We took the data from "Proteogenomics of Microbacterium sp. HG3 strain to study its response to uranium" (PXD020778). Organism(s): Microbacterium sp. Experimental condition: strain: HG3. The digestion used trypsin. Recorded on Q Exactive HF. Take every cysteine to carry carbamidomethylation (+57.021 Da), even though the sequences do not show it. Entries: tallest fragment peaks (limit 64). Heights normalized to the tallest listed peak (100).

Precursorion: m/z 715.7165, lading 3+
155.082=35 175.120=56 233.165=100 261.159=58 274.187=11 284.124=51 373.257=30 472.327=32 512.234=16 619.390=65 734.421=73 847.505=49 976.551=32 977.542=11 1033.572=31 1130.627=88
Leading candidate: LFAGASGPLSNPGEIDFVVVR
Match confidence: 0.80
Also possible: LFSGASGPLANPGEIDFVVVR 0.20
Neutral mass: 2144.128 Da
Annotated peaks under the best match:
int. GP 155.082
y1+ 175.120
a2+ 233.165
b2+ 261.159
y2+ 274.187
int. PGE 284.124
y3+ 373.257
y4+ 472.327
int. PGEID 512.234
y5+ 619.390
y6+ 734.421
y7+ 847.505
y8+ 976.551
y9+ 1033.572
y10+ 1130.627